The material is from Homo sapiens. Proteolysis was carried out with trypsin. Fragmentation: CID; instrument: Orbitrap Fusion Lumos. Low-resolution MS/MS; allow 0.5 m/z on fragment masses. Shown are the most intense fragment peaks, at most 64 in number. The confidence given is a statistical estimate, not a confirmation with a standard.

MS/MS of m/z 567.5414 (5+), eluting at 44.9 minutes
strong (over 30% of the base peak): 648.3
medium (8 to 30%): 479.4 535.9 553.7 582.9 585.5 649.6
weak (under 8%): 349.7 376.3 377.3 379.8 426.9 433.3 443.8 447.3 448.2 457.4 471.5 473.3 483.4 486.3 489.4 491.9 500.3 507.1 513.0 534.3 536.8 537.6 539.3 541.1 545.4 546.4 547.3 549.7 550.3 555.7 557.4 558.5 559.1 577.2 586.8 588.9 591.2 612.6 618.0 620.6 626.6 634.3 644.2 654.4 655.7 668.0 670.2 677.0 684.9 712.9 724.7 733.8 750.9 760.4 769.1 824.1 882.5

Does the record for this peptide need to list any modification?
Yes, the peptide bears a TMT 6/10/11-plex tag on the N-terminus and a TMT 6/10/11-plex tag on K21.

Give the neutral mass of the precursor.
Computed: 2832.671 Da. Method: (m/z − 1.00728) × 5.

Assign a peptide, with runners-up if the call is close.
1. (+229.16)-LQLNGNLQLELAQVLAQERPK(+229.16) (confidence 0.99)

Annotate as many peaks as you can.
- 376.3: y1
- 473.3: y2
- 479.4: y6++
- 535.9: y7++
- 585.5: y8++
- 649.6: y9++

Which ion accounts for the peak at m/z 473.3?
The ion at m/z 473.3 is y2, corresponding to the last 2 residues (PK), charge 1+.